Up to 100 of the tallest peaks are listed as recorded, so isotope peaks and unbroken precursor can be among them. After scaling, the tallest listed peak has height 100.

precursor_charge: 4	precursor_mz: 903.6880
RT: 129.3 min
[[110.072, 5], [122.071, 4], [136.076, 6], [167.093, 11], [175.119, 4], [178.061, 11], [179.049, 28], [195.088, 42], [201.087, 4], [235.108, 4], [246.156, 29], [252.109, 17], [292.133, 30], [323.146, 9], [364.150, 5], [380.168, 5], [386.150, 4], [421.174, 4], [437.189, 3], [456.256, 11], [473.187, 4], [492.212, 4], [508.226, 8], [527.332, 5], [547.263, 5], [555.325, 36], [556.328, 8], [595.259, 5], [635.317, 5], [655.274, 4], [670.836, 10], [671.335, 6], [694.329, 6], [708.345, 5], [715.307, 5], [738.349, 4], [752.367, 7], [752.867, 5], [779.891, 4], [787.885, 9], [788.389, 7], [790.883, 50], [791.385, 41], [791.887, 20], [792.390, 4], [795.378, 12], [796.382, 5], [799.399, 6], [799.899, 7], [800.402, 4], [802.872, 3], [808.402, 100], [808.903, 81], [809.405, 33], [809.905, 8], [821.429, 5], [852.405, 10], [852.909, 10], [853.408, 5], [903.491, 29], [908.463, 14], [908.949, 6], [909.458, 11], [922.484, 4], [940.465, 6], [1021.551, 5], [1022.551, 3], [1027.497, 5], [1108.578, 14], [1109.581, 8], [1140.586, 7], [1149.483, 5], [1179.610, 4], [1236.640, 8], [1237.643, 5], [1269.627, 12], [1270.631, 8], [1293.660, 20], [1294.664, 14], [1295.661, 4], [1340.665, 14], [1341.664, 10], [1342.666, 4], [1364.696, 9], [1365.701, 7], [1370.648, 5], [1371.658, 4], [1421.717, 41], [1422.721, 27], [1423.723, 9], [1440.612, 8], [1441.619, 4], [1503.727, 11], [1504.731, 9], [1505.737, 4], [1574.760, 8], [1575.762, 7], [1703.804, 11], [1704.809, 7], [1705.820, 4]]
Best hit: MPSDRALVFVDN[Deamidated]HDNQRGHGAGGASILTFWDAR
Confidence: about even
Alternatives: MPSDRALVFVDNHDNQ[Deamidated]RGHGAGGASILTFWDAR - less likely; MPSDRALVFVDNHDN[Deamidated]QRGHGAGGASILTFWDAR - less likely
Neutral mass: 3610.723 Da
Ion assignments, taking the likeliest candidate: y1 (175.119); y2 (246.156); y4 (547.263); y5 (694.329); y6 (795.378); y7 (908.463); y8 (1021.551); y9 (1108.578); y10 (1179.610); y11 (1236.640); y12 (1293.660); y13 (1364.696); y14 (1421.717); y15++ (779.891); y16++ (808.402); y16-H2O++ (799.399); int. GHG (252.109); int. GHGA (323.146); int. DRAL (456.256); immonium H (110.072); y6 isotope (796.382); y16-H2O++ isotope (799.899); y16-H2O++ 2nd isotope (800.402); y16++ isotope (808.903); y16++ 2nd isotope (809.405); y16++ 3rd isotope (809.905); y7 isotope (909.458); y8 isotope (1022.551); y9 isotope (1109.581); y11 isotope (1237.643); y12 isotope (1294.664); y12 2nd isotope (1295.661); y13 isotope (1365.701); y14 isotope (1422.721); y14 2nd isotope (1423.723)

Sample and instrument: The biological material was derived from Homo sapiens. These are HCD spectra.